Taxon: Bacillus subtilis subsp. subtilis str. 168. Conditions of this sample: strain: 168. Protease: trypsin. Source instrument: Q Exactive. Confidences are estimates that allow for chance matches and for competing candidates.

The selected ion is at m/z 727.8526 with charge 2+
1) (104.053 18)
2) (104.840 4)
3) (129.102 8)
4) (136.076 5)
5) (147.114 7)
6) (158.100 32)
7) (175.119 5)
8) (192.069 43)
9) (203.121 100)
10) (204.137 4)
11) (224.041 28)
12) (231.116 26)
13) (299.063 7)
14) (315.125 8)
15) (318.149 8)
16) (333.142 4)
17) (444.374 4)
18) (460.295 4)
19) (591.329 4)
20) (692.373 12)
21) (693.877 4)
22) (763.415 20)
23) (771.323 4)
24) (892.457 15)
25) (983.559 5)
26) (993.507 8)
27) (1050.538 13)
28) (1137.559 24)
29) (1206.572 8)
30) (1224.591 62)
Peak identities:
ion	m/z
y5	591.329
y6	692.373
y7	763.415
y8	892.457
y9	993.507
y11	1137.559
y12	1224.591
b2	231.116
b3	318.149
y12-H2O	1206.572
a2	203.121
internal-SSGT	333.142
Imm-M	104.053
Putative peptide: MVSSGTEATMSALR(me)
Estimated confidence: 0.45